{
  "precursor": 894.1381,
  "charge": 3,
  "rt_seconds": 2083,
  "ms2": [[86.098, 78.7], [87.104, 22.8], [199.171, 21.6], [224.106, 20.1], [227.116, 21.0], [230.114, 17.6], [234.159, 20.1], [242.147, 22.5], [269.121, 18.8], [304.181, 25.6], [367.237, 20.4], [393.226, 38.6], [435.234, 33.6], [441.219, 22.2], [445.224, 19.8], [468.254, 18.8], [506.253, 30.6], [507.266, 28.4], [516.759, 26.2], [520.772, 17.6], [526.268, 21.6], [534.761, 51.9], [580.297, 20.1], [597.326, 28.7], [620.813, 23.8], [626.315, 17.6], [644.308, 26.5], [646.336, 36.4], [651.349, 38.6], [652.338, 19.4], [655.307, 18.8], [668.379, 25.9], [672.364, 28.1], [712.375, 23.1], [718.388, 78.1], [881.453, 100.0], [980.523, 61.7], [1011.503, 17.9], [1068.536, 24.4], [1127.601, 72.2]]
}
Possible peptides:
#1 QLAGNLASGGAAGATSLLFVYPLDFAR (confidence 90%)
Modified residues: none; Elemental formula: C122H190N32O36; Calculated monoisotopic mass: 2679.4021 Da; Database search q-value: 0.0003; Protein match: Flotillin-1 isoform X5 (551337, A0A7M7IGE5)
Fragment assignments: 86.098: imm L/I, 230.114: internal GAT, 242.147: b2, 393.226: y3, 441.219: y7^2+, 507.266: internal FVYP, 580.297: b6-NH3, 597.326: b6, 651.349: b7-NH3, 668.379: b7, 712.375: y12-NH3^2+, 718.388: y6, 881.453: y7, 980.523: y8, 1011.503: b12, 1068.536: b13, 1127.601: y9

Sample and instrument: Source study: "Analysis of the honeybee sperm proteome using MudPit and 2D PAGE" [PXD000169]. The material is from Apis mellifera. Sample conditions: material: sperm; time: adult male, 2-3 weeks after emergence; method: MudPIT, strong cation exchange then C18, Agilent QTOF. Digestion: trypsin.